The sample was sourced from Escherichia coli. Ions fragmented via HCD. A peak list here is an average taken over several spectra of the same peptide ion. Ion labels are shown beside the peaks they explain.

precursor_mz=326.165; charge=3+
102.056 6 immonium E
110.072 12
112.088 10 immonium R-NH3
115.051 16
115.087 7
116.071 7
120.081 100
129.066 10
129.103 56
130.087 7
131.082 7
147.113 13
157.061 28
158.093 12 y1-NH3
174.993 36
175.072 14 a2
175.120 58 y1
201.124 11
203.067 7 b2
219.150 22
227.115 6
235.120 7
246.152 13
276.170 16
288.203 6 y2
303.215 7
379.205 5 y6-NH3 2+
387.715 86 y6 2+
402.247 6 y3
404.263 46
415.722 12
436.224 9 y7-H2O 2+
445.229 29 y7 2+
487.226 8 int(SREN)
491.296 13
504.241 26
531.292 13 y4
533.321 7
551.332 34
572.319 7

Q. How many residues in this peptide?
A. The peptide is 8 residues long.

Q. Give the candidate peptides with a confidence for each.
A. SDSRENLR
Confidence: firm

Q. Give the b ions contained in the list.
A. b2.